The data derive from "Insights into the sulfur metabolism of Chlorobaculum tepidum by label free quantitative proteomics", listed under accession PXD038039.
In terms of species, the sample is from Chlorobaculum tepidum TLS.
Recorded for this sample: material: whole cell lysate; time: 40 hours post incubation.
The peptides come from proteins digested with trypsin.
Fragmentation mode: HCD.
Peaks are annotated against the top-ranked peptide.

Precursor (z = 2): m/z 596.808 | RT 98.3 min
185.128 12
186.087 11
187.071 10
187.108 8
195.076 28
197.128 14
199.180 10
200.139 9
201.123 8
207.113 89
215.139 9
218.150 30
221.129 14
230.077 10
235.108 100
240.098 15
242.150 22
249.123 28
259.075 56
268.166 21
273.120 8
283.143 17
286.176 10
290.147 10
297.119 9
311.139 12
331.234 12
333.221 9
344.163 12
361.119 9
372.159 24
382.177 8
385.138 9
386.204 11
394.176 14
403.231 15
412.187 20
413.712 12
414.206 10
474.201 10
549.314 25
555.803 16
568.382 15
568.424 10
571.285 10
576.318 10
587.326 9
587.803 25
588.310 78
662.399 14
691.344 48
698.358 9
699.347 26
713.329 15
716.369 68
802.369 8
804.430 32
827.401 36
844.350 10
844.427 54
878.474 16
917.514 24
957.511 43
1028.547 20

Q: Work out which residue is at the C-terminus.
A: Lysine, i.e. K.

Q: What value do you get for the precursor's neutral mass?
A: Mass (neutral) 1191.601 Da, computed as (m/z − 1.00728) × 2.

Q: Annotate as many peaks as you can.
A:
* 218.150 = y2 +AK
* 331.234 = y3 +I
* 576.318 = y5 +NM
* 691.344 = y6 +D
* 804.430 = y7 +I
* 917.514 = y8 +L
* 200.139 = y2-H2O
* 201.123 = y2-NH3
* 259.075 = b2-NH3
* 372.159 = b3-NH3
* 713.329 = b6-H2O
* 587.803 = precursor-H2O^2
* 361.119 = DNM internal
* 474.201 = IDNM internal

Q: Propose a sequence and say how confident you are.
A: QM[+15.9949]LIDNMIAK
Probability correct: 99%
Alternatives: nothing close

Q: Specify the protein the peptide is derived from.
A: Ribonuclease Y (rny, Q8KEF5), residues 161 to 170.

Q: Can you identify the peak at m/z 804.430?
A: m/z 804.430 is identified as y7, representing the last 7 residues (IDNMIAK), charge 1+.

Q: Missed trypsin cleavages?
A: Missed sites: 0.

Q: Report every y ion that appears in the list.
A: y2, y3, y5, y6, y7 and y8.